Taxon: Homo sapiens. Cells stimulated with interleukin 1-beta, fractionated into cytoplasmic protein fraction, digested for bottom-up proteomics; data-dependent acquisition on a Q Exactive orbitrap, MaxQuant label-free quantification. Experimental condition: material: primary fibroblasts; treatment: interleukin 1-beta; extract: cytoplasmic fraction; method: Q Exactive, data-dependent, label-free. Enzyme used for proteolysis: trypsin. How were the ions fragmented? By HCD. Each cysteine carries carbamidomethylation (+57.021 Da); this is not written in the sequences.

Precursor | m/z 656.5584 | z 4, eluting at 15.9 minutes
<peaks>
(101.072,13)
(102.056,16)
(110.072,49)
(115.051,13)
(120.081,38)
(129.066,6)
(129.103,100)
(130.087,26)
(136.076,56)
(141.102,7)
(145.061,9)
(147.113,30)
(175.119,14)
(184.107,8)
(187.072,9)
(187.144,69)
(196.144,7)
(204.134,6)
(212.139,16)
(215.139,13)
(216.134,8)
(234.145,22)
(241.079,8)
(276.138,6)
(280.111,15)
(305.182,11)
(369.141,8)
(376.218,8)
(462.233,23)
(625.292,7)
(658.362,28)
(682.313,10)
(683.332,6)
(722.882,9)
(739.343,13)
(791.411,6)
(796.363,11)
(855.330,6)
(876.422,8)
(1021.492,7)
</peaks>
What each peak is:
y_1: 147.113
y_2: 234.145
y_3: 305.182
y_4: 376.218
y_12(2+): 658.362
y_13(2+): 722.882
y_14(2+): 791.411
b_2: 276.138
y_1-H2O: 129.103
y_1-NH3: 130.087
y_2-H2O: 216.134
b_2-CH4SO: 212.139
imm(Q): 101.072
imm(E): 102.056
imm(H): 110.072
imm(F): 120.081
Top hit: M(ox)KCFSEENHEPLRTQCALAASK
Reliability: 90%
PTMs: oxidation on M1
Formula: C108H175N33O37S3
Theoretical neutral mass: 2622.1989 Da
Intensity explained: 53%
Protein match: Vacuolar protein sorting-associated protein 35 (VPS35, Q96QK1)
Protein's organism: Homo sapiens
Measured neutral mass: 2622.204 Da
Residues the ladder does not order: M1-K2, C3-N8, P11-L18